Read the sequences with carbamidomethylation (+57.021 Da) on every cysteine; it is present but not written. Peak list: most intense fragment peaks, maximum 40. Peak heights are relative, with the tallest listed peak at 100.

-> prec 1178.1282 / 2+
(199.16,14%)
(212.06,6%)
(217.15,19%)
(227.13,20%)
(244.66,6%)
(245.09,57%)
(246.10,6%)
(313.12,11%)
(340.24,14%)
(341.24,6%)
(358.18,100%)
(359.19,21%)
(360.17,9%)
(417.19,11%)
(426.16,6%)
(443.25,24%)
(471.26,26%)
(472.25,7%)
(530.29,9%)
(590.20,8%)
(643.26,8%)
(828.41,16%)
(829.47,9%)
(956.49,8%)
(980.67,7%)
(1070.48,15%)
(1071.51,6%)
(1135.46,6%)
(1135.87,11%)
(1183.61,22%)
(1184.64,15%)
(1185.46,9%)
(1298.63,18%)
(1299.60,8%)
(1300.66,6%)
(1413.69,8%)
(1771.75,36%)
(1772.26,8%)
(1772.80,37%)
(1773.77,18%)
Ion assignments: 417.19 is y(3) +QNR, 530.29 is y(4) +L, 643.26 is y(5) +L, 828.41 is y(7) +GQ, 956.49 is y(8) +Q, 1070.48 is y(9) +N, 1183.61 is y(10) +L, 1298.63 is y(11) +D, 1413.69 is y(12) +D, 1771.75 is y(15) +PNF, 245.09 is b(2) +ML, 358.18 is b(3) +I, 471.26 is b(4) +I, 227.13 is b(2)-H2O, 340.24 is b(3)-H2O, 217.15 is a(2), 443.25 is a(4), 359.19 is b(3) 13C, 472.25 is b(4) 13C, 829.47 is y(7) 13C, 1071.51 is y(9) 13C, 1184.64 is y(10) 13C, 1299.60 is y(11) 13C
Matches:
#1 MLIIIPNFDDLNQGQLLQNR: 99%
Chemical formula: C104H171N29O31S
Explained intensity: 73%
Bonds covered: 13 of 19

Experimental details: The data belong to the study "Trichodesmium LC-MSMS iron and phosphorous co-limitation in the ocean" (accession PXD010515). Sample organism: Trichodesmium erythraeum IMS101. Sample details: strain: IMS101. The enzyme used for digestion was trypsin. Tandem mass spectra were obtained on Orbitrap Fusion. Fragment m/z values are accurate only to about 0.5.